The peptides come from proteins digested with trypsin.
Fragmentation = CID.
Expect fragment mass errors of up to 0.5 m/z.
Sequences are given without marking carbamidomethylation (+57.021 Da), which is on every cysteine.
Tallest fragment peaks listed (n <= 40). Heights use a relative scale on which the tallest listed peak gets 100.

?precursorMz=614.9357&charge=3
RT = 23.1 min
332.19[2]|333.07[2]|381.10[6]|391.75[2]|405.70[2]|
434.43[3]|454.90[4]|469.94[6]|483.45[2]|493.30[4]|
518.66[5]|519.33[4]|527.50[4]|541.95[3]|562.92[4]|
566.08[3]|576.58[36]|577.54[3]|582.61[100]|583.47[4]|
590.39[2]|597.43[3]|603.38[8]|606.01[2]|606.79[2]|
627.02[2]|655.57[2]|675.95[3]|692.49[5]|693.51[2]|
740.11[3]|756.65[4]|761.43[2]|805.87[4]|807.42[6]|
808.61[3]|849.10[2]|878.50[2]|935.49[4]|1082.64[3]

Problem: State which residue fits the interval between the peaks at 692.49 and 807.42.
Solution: Observed difference: 114.93. Matching residue: aspartate (D). Residue mass: 115.03.

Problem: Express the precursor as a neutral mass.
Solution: A neutral mass of 1841.785 Da follows from (m/z − 1.00728) × 3.

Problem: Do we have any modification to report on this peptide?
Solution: Yes - phosphorylation on S4.

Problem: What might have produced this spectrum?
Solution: KRHS[Phospho]GDFGADAQGAMSK (confidence 99%)

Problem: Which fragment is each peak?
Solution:
- 434.43: b8-H3PO4++
- 454.90: b7++
- 483.45: b8++
- 493.30: y5
- 527.50: b10-H3PO4++
- 541.95: y11++
- 562.92: b11-H3PO4++
- 576.58: b10++
- 582.61: precursor-H3PO4+++
- 627.02: b12-H3PO4++
- 655.57: b13-H3PO4++
- 675.95: b12++
- 692.49: y7
- 693.51: y7 isotope
- 756.65: b15-H3PO4++
- 761.43: b6
- 807.42: y8
- 808.61: y8 isotope
- 878.50: y9
- 935.49: y10
- 1082.64: y11

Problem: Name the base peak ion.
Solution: The peak at m/z 582.61 is precursor-H3PO4+++: the whole peptide after loss of phosphoric acid.

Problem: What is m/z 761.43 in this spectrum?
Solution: The identity of the m/z 761.43 peak is b6: the first 6 residues (KRHSGD), charge 1+.

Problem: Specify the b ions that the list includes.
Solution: b6, b7, b8, b10 and b12.

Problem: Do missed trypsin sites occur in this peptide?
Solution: The missed-cleavage count is 2, with no cut after K1 and R2.